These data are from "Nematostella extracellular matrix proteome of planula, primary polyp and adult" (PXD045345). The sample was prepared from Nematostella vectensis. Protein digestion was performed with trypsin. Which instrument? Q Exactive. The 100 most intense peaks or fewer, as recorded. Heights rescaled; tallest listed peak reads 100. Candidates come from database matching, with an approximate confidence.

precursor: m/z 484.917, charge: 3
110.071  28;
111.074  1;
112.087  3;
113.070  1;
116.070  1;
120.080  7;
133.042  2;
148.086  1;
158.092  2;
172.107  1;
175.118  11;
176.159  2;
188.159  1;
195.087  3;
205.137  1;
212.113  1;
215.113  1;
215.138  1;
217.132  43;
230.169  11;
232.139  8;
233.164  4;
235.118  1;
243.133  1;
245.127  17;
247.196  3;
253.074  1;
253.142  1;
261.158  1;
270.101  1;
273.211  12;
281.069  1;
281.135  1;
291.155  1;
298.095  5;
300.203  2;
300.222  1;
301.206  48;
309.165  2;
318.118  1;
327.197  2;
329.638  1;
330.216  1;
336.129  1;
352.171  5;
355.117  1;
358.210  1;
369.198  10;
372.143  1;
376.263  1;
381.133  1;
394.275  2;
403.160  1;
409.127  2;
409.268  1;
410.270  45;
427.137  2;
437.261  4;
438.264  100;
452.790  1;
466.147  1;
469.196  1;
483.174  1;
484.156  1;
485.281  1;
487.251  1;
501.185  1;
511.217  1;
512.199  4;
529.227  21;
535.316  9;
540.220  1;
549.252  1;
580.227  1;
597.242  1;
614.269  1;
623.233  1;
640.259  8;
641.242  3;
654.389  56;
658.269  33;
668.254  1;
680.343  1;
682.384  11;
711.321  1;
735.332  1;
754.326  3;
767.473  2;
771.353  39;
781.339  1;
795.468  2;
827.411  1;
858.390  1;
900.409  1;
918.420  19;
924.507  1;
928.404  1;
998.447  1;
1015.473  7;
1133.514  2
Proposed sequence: (tmt)-AHPFIEC(cam)HGR
Certainty: very strong
Chemical formula: C61[13C]4H98N19[15N]O16S | Calculated mass: 1451.7295 Da | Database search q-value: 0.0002 | Measured neutral mass: 1451.729 Da
What each peak is:
imm(H) 110.071
imm(H) iso1 111.074
imm(R-NH3) 112.087
imm(F) 120.080
imm(C(cam)) 133.042
y1-NH3 158.092
y1 175.118
int(HG) 195.087
y2-NH3 215.113
int(IE-CO) 215.138
int(PF-CO) 217.132
intact tag 230.169
y2 232.139
int(FI-CO) 233.164
int(HP) 235.118
int(IE) 243.133
int(PF) 245.127
int(FI) 261.158
int(C(cam)H-CO) 270.101
a1 273.211
int(C(cam)H) 298.095
b1 301.206
y5^2 329.638
y3-NH3 352.171
int(C(cam)HG) 355.117
int(PFI) 358.210
y3 369.198
int(IEC(cam)) 403.160
int(EC(cam)H-H2O) 409.127
a2 410.270
int(EC(cam)H) 427.137
b2 438.264
int(EC(cam)HG) 484.156
int(PFIE) 487.251
y4-H2O 511.217
y4-NH3 512.199
y4 529.227
b3 535.316
int(IEC(cam)H) 540.220
y5-H2O 640.259
y5-NH3 641.242
a4 654.389
y5 658.269
b4 682.384
y6-NH3 754.326
a5 767.473
y6 771.353
b5 795.468
y7-H2O 900.409
y7 918.420
b6 924.507
y8-NH3 998.447
y8 1015.473